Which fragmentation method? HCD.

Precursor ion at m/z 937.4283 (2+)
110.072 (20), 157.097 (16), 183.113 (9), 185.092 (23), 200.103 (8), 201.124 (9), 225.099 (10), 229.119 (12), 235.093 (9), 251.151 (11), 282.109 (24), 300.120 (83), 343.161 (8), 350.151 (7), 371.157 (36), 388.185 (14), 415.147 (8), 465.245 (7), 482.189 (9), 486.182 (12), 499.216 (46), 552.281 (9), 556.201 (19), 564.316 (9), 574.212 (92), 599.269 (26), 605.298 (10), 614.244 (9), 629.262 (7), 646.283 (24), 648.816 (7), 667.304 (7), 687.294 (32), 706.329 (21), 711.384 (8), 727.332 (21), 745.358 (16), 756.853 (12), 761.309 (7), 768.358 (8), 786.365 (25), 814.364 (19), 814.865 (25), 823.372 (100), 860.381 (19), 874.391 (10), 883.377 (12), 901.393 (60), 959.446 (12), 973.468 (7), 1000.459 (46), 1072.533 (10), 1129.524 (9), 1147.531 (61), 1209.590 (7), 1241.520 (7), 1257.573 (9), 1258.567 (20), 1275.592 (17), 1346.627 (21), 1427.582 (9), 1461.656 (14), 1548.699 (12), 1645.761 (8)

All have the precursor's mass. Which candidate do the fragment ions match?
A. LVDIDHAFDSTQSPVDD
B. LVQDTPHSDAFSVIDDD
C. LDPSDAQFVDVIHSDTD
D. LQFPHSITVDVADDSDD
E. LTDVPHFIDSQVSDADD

Answer: C
Matched b and y ions per candidate: 0 for A, 0 for B, 17 for C, 0 for D and 0 for E.

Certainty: 0.99
Matched peaks:
mz,ion
235.093,y2
574.212,y5
687.294,y6
786.365,y7
901.393,y8
1000.459,y9
1147.531,y10
1275.592,y11
1346.627,y12
1461.656,y13
1548.699,y14
823.372,y15^2+
229.119,b2
599.269,b6
727.332,b7
874.391,b8
973.468,b9
556.201,y5-18
768.358,y7-18
883.377,y8-18
1129.524,y10-18
1257.573,y11-18
1258.567,y11-17
814.364,y15-18^2+
814.865,y15-17^2+
201.124,a2
157.097,int(PS-28)
185.092,int(PS)
200.103,int(AQ)
225.099,int(HS)
251.151,int(IH)
282.109,int(DPS-18)
300.120,int(DPS)
371.157,int(PSDA)
415.147,int(DPSD)
465.245,int(DVIH)
499.216,int(PSDAQ)
646.283,int(PSDAQF)
110.072,Imm-H